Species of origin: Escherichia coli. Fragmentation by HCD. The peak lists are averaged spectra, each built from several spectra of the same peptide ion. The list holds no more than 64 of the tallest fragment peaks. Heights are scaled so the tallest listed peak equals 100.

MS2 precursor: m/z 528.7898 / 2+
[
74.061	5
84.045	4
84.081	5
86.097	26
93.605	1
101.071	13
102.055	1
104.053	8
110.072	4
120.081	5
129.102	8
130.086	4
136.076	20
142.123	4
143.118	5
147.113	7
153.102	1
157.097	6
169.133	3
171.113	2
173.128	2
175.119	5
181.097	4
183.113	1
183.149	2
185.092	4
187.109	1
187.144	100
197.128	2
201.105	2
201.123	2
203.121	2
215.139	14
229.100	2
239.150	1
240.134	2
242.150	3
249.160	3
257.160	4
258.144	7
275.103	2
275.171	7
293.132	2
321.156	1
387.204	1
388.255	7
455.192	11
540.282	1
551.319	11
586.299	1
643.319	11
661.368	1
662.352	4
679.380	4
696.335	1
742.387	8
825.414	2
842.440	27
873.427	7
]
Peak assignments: 74.061 a1; 84.045 immonium Q-NH3; 84.081 immonium K-NH3; 86.097 immonium L/I; 101.071 immonium Q; 129.102 y1-H2O; 130.086 y1-NH3; 136.076 immonium Y; 147.113 y1; 187.144 a2; 197.128 b2-H2O; 215.139 b2; 242.150 internal LQ; 257.160 y2-H2O; 258.144 y2-NH3; 275.171 y2; 388.255 y3; 455.192 internal YQY; 551.319 y4; 662.352 y5-NH3; 679.380 y5; 825.414 y6-NH3; 842.440 y6
Likeliest peptide: TIYQYLQK
Confidence: secure
Competing matches: none
Modifications: none
Formula: C50H77N11O14
Theoretical neutral mass: 1055.5651 Da
Matched intensity: 73%
Protein match: Phosphoadenosine 5'-phosphosulfate reductase (cysH, P17854)
Residues: 189-196
Organism: Escherichia coli
Stretches of unproven order: T1-I2